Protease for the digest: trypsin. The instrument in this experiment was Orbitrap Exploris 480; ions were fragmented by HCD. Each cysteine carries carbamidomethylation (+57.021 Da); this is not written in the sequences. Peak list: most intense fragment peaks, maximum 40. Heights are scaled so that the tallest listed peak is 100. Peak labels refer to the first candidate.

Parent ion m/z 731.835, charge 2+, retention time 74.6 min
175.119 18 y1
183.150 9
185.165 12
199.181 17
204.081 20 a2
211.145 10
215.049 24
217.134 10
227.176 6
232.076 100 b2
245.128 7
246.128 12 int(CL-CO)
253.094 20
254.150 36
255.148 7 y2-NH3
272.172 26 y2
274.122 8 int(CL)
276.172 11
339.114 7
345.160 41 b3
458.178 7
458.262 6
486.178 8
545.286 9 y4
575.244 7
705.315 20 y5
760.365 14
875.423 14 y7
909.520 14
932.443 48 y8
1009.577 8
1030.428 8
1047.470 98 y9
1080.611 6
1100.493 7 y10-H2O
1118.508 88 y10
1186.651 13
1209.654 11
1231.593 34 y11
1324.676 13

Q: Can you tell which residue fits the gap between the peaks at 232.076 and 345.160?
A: Spacing 113.084 -> leucine or isoleucine (L/I), residue mass 113.084.

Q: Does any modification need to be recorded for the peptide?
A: Yes (deamidation on N5).

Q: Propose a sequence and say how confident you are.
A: {"ACLAN[+0.9840]GGICSWPR": "very high, 99%"}

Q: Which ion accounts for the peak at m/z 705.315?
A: That's y5 at m/z 705.315, in other words the last 5 residues (CSWPR), charge 1+.

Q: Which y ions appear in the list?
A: y1, y2, y4, y5, y7, y8, y9, y10 and y11.

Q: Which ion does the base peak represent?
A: The annotation at m/z 232.076 is b2, which stands for the first 2 residues (AC), charge 1+.